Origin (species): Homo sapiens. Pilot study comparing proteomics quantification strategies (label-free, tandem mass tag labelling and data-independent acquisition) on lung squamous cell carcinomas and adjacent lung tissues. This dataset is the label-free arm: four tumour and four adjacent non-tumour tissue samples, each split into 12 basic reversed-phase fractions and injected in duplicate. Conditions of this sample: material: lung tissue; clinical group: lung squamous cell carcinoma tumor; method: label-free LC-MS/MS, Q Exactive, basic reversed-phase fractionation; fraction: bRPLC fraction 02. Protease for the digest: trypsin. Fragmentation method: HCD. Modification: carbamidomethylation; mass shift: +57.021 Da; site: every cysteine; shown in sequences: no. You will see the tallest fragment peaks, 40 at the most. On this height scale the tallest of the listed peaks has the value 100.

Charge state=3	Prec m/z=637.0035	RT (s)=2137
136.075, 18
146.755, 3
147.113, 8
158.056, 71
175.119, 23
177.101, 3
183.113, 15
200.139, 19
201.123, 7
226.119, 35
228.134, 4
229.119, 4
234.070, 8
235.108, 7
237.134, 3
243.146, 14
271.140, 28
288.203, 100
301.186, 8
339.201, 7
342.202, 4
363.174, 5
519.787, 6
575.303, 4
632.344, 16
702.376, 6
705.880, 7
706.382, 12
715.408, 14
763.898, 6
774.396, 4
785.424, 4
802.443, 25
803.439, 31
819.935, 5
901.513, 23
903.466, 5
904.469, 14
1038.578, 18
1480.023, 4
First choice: (+43.01)-NILDFPQHVSPSKDIR
Posterior probability: 0.99
Close rivals: nothing close
Mods: carbamylation on the N-terminus
Molecular formula: C84H133N25O26
Calculated mass: 1907.9854 Da
Precursor error: +1.7 ppm
Matched intensity: 69%
Bond coverage: 10 of 15
From protein: Thimet oligopeptidase (THOP1, P52888)
Location: 80-95
Organism: Homo sapiens
Residues whose order the peaks leave open: L3-D4, P6-Q7, P11-D14
Fragment annotation:
158.056: b1
175.119: y1
201.123: int. LD-28
226.119: int. PQ
229.119: int. LD
237.134: int. HV
243.146: a2
271.140: b2
288.203: y2
342.202: int. ILD
519.787: y9^2
575.303: y10-17^2
632.344: y11^2
705.880: y12^2
715.408: y6
785.424: y7-17
802.443: y7
819.935: y14^2
901.513: y8
1038.578: y9